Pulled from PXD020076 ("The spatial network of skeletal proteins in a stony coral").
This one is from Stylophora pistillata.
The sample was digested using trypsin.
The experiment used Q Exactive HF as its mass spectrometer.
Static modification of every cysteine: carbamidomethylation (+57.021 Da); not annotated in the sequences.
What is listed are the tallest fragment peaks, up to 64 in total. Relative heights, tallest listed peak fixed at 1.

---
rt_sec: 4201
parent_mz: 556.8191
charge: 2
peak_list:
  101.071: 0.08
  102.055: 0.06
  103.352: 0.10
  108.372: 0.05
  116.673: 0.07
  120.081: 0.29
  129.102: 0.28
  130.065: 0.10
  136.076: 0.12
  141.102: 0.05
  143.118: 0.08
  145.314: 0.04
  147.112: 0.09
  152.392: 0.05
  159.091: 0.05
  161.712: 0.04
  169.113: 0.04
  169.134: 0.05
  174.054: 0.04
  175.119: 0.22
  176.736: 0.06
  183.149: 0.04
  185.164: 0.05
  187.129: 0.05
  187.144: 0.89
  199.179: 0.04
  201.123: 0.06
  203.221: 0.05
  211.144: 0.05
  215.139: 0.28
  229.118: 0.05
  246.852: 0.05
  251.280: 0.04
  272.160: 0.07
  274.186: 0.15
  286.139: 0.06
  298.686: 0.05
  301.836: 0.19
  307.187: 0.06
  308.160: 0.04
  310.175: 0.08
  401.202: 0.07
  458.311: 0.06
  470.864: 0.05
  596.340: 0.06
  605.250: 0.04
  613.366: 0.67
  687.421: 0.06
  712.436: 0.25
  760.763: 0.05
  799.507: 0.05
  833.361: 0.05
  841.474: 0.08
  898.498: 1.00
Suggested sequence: TLGQ(+0.98)VPIEVR
Posterior probability: 99%
Other candidates: nothing close
Formula: C49H85N13O16
Cleavages seen: 6 of 9
Protein match: CD109 antigen (CD109, A0A2B4SN98)
Taxon: Stylophora pistillata
Fragment annotation: y1 (175.119), y2 (274.186), y5 (613.366), y5²⁺ (307.187), y6 (712.436), y7 (841.474), y8 (898.498), b2 (215.139), b3 (272.160), b4 (401.202), y5-NH3 (596.340), a2 (187.144), internal PI-CO (183.149), internal Q(+0.98)V-CO (201.123), internal PI (211.144), internal Q(+0.98)V (229.118), internal GQ(+0.98)V (286.139), imm. E (102.055)